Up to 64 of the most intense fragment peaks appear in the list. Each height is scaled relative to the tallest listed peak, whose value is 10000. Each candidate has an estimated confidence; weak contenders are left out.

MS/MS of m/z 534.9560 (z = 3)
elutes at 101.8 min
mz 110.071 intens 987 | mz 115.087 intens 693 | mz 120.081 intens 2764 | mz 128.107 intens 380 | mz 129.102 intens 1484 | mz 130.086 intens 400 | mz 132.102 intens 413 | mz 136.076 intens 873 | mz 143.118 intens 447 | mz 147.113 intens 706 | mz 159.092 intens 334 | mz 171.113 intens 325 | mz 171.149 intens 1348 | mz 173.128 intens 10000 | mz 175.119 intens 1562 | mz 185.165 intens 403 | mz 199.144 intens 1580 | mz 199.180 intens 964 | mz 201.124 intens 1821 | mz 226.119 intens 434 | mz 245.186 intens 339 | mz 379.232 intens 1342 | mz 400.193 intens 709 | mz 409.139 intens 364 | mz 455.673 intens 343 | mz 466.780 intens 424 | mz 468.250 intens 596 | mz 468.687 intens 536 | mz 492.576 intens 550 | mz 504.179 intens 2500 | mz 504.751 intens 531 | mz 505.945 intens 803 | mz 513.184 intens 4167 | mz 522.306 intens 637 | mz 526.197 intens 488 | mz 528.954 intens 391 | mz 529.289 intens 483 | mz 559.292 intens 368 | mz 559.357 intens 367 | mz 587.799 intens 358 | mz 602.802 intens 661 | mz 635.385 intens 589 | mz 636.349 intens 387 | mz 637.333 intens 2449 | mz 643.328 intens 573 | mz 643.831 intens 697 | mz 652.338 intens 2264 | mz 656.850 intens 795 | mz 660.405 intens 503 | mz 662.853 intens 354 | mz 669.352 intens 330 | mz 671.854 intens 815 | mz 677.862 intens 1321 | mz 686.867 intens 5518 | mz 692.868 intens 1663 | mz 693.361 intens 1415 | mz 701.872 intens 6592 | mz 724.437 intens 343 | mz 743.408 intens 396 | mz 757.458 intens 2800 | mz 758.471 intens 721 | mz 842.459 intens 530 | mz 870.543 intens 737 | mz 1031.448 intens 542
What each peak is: no assignments
Best candidate: not identified
Observed mass: 1601.846 Da

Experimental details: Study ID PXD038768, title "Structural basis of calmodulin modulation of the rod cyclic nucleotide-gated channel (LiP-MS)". Taxon: Bos taurus. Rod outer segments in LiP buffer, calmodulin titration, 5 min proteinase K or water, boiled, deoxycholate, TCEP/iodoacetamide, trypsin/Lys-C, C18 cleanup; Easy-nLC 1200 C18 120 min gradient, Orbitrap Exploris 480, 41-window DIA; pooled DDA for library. The enzyme used for digestion was trypsin. Precursors were fragmented using HCD; instrument: Orbitrap Exploris 480.